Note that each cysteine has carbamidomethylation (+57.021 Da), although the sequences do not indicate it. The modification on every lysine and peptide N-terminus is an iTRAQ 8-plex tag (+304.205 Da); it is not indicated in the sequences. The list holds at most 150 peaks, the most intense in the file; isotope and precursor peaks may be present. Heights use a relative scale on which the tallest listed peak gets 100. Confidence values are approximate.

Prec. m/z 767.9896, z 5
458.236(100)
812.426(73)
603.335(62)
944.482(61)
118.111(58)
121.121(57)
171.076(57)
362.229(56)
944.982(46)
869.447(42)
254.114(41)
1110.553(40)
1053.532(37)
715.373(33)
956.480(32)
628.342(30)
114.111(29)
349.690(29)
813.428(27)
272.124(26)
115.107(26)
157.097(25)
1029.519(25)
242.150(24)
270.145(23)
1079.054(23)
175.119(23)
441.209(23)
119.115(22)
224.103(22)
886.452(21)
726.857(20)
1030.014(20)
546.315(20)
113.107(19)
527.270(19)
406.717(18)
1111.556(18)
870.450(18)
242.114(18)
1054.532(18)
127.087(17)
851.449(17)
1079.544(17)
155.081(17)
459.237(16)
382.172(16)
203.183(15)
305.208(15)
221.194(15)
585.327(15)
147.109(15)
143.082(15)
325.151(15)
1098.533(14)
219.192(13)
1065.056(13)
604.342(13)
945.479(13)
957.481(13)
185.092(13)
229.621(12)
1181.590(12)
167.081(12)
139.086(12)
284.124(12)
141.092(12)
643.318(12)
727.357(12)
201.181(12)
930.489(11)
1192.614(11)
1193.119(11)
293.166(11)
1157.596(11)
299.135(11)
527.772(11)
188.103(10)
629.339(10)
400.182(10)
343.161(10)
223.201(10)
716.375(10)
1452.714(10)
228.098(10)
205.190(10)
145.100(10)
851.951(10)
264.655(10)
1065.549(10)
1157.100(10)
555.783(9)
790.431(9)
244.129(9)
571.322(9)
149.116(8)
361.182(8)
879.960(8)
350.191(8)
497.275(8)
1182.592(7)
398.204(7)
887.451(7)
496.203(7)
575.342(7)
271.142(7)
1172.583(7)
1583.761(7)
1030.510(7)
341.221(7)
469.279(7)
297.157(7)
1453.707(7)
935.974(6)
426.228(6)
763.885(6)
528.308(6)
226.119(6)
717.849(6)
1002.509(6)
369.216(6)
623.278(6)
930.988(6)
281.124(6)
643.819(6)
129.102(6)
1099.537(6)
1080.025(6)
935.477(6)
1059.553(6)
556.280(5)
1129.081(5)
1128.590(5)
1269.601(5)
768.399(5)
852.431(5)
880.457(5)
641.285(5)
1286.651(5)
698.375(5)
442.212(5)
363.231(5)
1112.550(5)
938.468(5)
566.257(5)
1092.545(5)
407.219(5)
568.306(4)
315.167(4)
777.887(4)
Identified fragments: y1 +R = 175.119, y3 +GE = 361.182, y4 +P = 458.236, y4(2+) = 229.621, y5 +L = 571.322, y6 +G = 628.342, y7 +S = 715.373, y8 +P = 812.426, y8(2+) = 406.717, y9 +G = 869.447, y10 +S = 956.480, y11 +P = 1053.532, y11(2+) = 527.270, y12 +G = 1110.553, y12(2+) = 555.783, y13 +A = 1181.590, y16 +P[Oxidation]GT = 1452.714, y16(2+) = 726.857, b3 +GPS = 546.315, b4 +G = 603.335, b7 +P[Oxidation]P[Oxidation]G = 886.452, b9 +PD = 1098.533, b11 +GN = 1269.601, b12(2+) +K = 851.449, b13(2+) +G = 879.960, b14(2+) +E = 944.482, b16(2+) +P[Oxidation]G = 1029.519, b17(2+) +V = 1079.054, b18(2+) +V = 1128.590, b19(2+) +G = 1157.100, b20(2+) +A = 1192.614, y4-NH3 = 441.209, y8-NH3(2+) = 398.204, y10-H2O = 938.468, y12-H2O = 1092.545, y16-H2O(2+) = 717.849, b3-H2O = 528.308, b4-H2O = 585.327, b5-H2O = 698.375, b14-H2O(2+) = 935.477, a4 = 575.342, int. GP-CO = 127.087, int. GV-CO = 129.102, int. GP[Oxidation]-CO = 143.082, int. GP = 155.081, int. GV = 157.097, int. PS-H2O = 167.081, int. GP[Oxidation] = 171.076, int. PS = 185.092, int. PSG-H2O = 224.103, int. AGP = 226.119, int. PSG = 242.114, int. P[Oxidation]GT-H2O = 254.114, int. P[Oxidation]GV = 270.145, int. P[Oxidation]GT = 272.124, int. GP[Oxidation]P[Oxidation] = 284.124, int. GAP[Oxidation]G = 299.135, int. AP[Oxidation]GT = 343.161, int. P[Oxidation]GVV = 369.216, int. P[Oxidation]GTAG = 400.182, int. P[Oxidation]P[Oxidation]GPD = 496.203, int. P[Oxidation]GVVGA = 497.275, reporter ion = 113.107, reporter ion = 114.111, reporter ion = 115.107, reporter ion = 118.111, reporter ion = 119.115, reporter ion = 121.121, y8(2+) M+1 = 407.219, y4-NH3 M+1 = 442.212, y4 M+1 = 459.237, y11(2+) M+1 = 527.772, y12(2+) M+1 = 556.280, b4 M+1 = 604.342, y6 M+1 = 629.339, y7 M+1 = 716.375, y16(2+) M+1 = 727.357, y8 M+1 = 813.428, b12(2+) M+1 = 851.951, y9 M+1 = 870.450, b13(2+) M+1 = 880.457, b7 M+1 = 887.451, b14-H2O(2+) M+1 = 935.974, b14(2+) M+1 = 944.982, b14(2+) M+2 = 945.479, y10 M+1 = 957.481, b16(2+) M+1 = 1030.014, b16(2+) M+2 = 1030.510, y11 M+1 = 1054.532, b9 M+1 = 1099.537, y12 M+1 = 1111.556, y12 M+2 = 1112.550, b19(2+) M+1 = 1157.596, y13 M+1 = 1182.592, b20(2+) M+1 = 1193.119, y16 M+1 = 1453.707
Candidate sequences:
1. GPSGP[Oxidation]P[Oxidation]GPDGNKGEP[Oxidation]GVVGAP[Oxidation]GTAGPSGPSGLPGER	0.70

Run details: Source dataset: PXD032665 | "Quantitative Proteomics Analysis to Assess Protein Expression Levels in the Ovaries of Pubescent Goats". Biological source: Capra hircus. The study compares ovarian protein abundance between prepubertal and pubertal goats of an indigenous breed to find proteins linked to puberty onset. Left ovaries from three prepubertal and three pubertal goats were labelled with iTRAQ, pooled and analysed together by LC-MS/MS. Recorded for this sample: strain: Anhui white goat; material: ovary; itraq mix: prepubertal and pubertal ovaries. The protease here was trypsin. Spectrometer: Q Exactive HF.